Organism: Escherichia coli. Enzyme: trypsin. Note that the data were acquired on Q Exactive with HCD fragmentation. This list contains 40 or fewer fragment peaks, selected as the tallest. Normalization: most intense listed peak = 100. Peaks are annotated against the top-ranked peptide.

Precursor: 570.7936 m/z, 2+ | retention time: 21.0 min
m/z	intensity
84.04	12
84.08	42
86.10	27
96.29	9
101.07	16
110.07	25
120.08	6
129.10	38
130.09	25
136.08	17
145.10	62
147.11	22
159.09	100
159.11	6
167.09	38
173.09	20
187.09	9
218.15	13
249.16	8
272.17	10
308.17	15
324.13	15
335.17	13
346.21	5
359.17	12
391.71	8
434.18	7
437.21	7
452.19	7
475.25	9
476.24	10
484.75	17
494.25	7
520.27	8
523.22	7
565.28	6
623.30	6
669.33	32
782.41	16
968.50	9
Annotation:
147.11,y1
218.15,y2
346.21,y3
475.25,y4
669.33,y5
335.17,y5 2+
782.41,y6
391.71,y6 2+
968.50,y7
484.75,y7 2+
520.27,y8 2+
173.09,b2
359.17,b3
129.10,y1-H2O
130.09,y1-NH3
476.24,y7-NH3 2+
145.10,a2
308.17,int. IH(cam)
324.13,int. H(cam)E
434.18,int. H(cam)EQ-H2O
437.21,int. IH(cam)E
452.19,int. H(cam)EQ
494.25,int. WIH(cam)
523.22,int. H(cam)EQA
565.28,int. IH(cam)EQ
84.04,immonium E-H2O
84.08,immonium K-NH3
86.10,immonium L/I
101.07,immonium Q
110.07,immonium H
159.09,immonium W
Peptide call: TAWIH(cam)EQAK [highly likely]
Elemental formula: C51H77N15O15; Calculated monoisotopic mass: 1139.5724 Da; Mass error: +0.3 ppm; Bond coverage: 8 of 8; Protein match: Universal stress protein E (uspE, P0AAC2); Protein's organism: Escherichia coli; Residues the ladder does not order: none